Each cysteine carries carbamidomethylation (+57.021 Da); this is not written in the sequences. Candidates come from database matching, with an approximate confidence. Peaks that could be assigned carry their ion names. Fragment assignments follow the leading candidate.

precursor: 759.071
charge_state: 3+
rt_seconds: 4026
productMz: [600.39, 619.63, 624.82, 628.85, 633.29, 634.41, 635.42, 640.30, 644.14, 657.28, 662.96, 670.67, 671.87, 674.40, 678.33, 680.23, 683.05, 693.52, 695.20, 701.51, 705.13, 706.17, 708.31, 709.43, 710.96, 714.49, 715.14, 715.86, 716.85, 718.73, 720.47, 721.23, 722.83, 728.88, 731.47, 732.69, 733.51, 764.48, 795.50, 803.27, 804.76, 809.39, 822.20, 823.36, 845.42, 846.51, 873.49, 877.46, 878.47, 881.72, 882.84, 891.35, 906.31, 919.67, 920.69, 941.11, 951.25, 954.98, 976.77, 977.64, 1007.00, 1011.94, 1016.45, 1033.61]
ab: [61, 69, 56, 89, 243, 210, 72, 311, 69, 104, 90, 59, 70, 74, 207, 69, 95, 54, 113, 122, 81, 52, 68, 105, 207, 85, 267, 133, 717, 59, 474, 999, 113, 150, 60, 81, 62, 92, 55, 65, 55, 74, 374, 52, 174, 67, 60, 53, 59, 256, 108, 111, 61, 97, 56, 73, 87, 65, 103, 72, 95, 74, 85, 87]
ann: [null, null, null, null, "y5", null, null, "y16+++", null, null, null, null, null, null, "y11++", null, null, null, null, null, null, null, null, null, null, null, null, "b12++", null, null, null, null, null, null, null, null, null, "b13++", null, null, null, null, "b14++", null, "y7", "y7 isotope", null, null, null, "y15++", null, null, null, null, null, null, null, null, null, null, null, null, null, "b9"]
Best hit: DIERGVSYLKLRPDRVACQ (high)
Modified residues: only the fixed ones; Formula: C97H163N31O30S; Backbone bonds with an ion: 7 of 18; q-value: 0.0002; Species: Schizosaccharomyces pombe; Neutral mass: 2274.191 Da

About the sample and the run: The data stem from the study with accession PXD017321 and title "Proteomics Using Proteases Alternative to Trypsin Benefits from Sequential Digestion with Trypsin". Source species: Schizosaccharomyces pombe OY26. The sample: strain: oy26; material: whole cell lysate; extract: in-gel digest with AspN. Digested with Asp-N. Measured on LTQ Orbitrap Elite (CID). Fragment m/z values are accurate only to about 0.5.